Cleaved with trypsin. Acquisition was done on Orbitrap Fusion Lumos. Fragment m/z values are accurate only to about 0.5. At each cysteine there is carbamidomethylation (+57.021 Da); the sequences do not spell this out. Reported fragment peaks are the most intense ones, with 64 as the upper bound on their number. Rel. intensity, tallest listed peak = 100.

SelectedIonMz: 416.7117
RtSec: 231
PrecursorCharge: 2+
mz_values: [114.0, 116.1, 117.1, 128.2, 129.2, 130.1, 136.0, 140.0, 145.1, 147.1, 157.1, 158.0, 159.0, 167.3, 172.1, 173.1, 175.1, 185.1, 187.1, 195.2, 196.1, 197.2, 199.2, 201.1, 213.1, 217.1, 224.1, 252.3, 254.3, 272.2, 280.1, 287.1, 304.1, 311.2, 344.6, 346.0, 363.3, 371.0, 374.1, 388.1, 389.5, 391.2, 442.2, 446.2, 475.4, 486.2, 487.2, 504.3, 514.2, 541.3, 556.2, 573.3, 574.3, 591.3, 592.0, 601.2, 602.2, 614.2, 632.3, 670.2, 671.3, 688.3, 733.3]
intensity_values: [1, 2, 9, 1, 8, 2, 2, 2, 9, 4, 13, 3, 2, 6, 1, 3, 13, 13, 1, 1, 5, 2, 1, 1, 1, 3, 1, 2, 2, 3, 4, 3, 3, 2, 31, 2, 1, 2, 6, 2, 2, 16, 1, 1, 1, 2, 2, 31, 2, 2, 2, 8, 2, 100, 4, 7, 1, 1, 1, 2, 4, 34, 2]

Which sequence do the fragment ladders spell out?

The precursor ion (m/z 416.7117, charge 2+) has a neutral mass of 831.409 Da.

From a start of water plus a proton (19.018), the y ions read from the C-terminal end:
y1 175.1: +156.1 = R
y2 304.1: +129.0 = E
y3 391.2: +87.1 = S
y4 504.3: +113.1 = L/I
y5 591.3: +87.0 = S
y6 688.3: +97.0 = P
Subtracting the last y ion from MH+: 144.1 = possibly G + S (order not shown)

Reading, N- to C-terminus: <gap 144.1>PSLSER (unresolved stretches are given as masses). L stands for leucine or isoleucine, which have the same mass.

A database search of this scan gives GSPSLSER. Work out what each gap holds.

144.1 Da is GS, whose residues add up to 144.053.
Total: 831.409 Da calculated, 831.409 Da from the precursor.

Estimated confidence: high
What each peak is: 117.1 = a2 | 145.1 = b2 | 157.1 = y1-H2O | 175.1 = y1 | 287.1 = y2-NH3 | 304.1 = y2 | 311.2 = b4-H2O | 344.6 = y6 2+ | 374.1 = y3-NH3 | 391.2 = y3 | 487.2 = y4-NH3 | 504.3 = y4 | 573.3 = y5-H2O | 591.3 = y5 | 670.2 = y6-H2O | 671.3 = y6-NH3 | 688.3 = y6